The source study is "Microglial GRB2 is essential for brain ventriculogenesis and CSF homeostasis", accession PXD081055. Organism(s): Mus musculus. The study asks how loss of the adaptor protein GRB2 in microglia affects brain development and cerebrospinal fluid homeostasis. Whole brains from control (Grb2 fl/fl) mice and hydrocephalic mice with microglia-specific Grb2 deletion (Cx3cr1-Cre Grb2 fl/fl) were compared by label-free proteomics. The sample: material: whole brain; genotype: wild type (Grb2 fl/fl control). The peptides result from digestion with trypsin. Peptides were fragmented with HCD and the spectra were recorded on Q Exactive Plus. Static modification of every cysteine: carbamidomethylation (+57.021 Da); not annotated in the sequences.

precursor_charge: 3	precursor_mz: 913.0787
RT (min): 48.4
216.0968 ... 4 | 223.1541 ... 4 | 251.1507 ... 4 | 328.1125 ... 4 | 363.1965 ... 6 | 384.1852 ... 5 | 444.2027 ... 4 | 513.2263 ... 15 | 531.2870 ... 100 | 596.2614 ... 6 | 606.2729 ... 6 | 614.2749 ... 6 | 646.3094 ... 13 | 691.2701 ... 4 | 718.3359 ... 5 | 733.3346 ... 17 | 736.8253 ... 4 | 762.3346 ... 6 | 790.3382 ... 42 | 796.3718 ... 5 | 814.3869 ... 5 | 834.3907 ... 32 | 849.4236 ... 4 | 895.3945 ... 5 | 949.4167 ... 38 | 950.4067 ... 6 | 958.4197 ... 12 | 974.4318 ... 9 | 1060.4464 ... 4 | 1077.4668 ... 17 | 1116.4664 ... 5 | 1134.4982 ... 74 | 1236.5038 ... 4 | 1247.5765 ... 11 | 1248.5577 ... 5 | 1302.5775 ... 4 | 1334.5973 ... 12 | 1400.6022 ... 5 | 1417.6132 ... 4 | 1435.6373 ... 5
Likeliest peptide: GKEESCVPASQETSLGQDTSDPASTR - 99%
Molecular formula: C108H177N33O48S
Calculated mass: 2736.2144 Da
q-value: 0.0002
Residues whose order the peaks leave open: G1-E4, S5-C6, P8-A9, S10-E12, P22-A23, S24-R26
Peak annotations: y3 (363.1965), y5 (531.2870), y6 (646.3094), y7 (733.3346), y8 (834.3907), y9 (949.4167), y10 (1077.4668), y11 (1134.4982), y12 (1247.5765), y13 (1334.5973), y14 (1435.6373), y14++ (718.3359), y19++ (974.4318), b4 (444.2027), b6 (691.2701), b7 (790.3382), b9 (958.4197), b12 (1302.5775), y10-NH3 (1060.4464), y11-H2O (1116.4664), b5-H2O (513.2263), b14-H2O++ (736.8253), a7 (762.3346), int SQ (216.0968), int PASQ (384.1852), int PASQET (614.2749)